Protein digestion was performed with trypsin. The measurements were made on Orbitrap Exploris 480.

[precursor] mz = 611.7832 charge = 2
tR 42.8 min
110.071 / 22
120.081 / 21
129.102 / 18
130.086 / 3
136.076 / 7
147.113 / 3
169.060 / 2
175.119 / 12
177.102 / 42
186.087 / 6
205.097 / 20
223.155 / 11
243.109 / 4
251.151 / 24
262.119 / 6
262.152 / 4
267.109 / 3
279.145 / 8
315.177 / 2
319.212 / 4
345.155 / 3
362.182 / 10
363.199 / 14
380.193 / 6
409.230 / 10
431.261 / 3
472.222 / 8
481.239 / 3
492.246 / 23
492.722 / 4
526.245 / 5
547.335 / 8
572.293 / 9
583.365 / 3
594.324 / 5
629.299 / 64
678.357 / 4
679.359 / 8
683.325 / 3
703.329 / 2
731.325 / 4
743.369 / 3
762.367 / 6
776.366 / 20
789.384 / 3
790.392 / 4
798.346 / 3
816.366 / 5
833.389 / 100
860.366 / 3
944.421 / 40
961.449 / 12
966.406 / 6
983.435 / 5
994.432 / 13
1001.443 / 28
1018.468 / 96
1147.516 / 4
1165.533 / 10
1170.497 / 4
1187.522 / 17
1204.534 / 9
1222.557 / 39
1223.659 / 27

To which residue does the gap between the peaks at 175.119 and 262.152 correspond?
Gap of 87.033 observed, consistent with residue mass 87.032 for serine (S).

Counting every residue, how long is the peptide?
11 residues.

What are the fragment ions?
* 110.071 = immonium H
* 120.081 = immonium F
* 175.119 = y_1
* 177.102 = a_2
* 186.087 = internal GQ
* 205.097 = b_2
* 243.109 = internal GQG
* 262.119 = b_3
* 262.152 = y_2
* 267.109 = internal HE
* 363.199 = y_3
* 472.222 = y_8-H2O²⁺
* 492.246 = y_4
* 629.299 = y_5
* 703.329 = a_7
* 731.325 = b_7
* 776.366 = y_6
* 816.366 = y_7-NH3
* 833.389 = y_7
* 860.366 = b_8
* 944.421 = y_8-NH3
* 961.449 = y_8
* 1001.443 = y_9-NH3
* 1018.468 = y_9
* 1147.516 = y_10-H2O
* 1165.533 = y_10
* 1222.557 = prec

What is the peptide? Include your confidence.
GFGQGFHETSR
Probability: 99%

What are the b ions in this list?
b2, b3, b7 and b8.

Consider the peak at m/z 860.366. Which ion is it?
The peak at m/z 860.366 belongs to b_8, i.e. the first 8 residues (GFGQGFHE), charge 1+.